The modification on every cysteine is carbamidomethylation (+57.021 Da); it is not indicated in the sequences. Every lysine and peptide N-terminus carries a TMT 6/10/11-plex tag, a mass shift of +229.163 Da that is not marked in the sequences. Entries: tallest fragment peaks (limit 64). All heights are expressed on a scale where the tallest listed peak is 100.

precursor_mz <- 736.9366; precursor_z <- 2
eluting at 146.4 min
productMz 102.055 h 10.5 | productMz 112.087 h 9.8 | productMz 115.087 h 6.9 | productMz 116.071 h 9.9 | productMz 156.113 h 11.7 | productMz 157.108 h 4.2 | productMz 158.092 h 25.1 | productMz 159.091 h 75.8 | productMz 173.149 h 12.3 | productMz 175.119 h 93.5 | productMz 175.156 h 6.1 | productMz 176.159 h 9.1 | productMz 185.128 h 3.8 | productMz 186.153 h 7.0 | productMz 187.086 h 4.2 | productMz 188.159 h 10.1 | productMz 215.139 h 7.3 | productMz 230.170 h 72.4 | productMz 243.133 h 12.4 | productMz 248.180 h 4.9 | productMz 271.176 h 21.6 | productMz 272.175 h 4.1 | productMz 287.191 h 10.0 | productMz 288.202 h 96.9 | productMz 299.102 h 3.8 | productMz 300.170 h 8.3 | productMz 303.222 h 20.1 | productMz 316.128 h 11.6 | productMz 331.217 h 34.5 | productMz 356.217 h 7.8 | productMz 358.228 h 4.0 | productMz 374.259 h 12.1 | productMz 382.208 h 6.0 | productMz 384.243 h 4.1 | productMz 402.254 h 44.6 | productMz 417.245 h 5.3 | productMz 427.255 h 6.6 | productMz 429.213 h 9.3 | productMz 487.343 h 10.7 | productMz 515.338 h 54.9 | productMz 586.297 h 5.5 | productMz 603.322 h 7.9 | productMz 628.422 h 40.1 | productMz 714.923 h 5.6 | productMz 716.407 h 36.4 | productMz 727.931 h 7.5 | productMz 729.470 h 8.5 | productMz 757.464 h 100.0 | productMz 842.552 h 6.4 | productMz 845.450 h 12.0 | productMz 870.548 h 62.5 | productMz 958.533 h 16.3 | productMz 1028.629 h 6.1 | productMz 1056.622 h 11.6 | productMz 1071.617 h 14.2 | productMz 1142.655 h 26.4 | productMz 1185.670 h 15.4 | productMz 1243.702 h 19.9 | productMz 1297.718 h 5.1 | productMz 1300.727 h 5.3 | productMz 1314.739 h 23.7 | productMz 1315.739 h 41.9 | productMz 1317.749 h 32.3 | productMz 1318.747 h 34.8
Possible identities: {"TALLELWELR": "almost certain"}
Mods: only the fixed ones
Elemental formula: C66[13C]4H114N15[15N]O18
Matched intensity: 79%
Cleavages seen: 9 of 9
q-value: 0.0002
Source protein: Spectrin alpha chain, non-erythrocytic 1 (Sptan1, P16546)
Location: 450-459
What each peak is:
175.119 → y1
288.202 → y2
417.245 → y3
603.322 → y4
716.407 → y5
845.450 → y6
958.533 → y7
1071.617 → y8
1142.655 → y9
331.217 → b1
402.254 → b2
515.338 → b3
628.422 → b4
757.464 → b5
870.548 → b6
1056.622 → b7
1185.670 → b8
157.108 → y1-H2O
158.092 → y1-NH3
271.176 → y2-NH3
586.297 → y4-NH3
384.243 → b2-H2O
303.222 → a1
374.259 → a2
487.343 → a3
729.470 → a5
842.552 → a6
1028.629 → a7
727.931 → precursor-H2O^2
185.128 → internal AL
215.139 → internal LE-CO
243.133 → internal LE
272.175 → internal LW-CO
300.170 → internal LW
316.128 → internal WE
356.217 → internal LLE
427.255 → internal ALLE
429.213 → internal ELW
102.055 → immonium E
112.087 → immonium R-NH3
159.091 → immonium W
230.170 → intact tag

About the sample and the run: The material is from Mus musculus. Sample conditions: material: primary lung fibroblasts; tmt channels: control, hypoosmotic, hyperosmotic, low temperature, high temperature (duplicates) mixed in one run. Proteolysis: trypsin. Data were collected with HCD fragmentation on Q Exactive.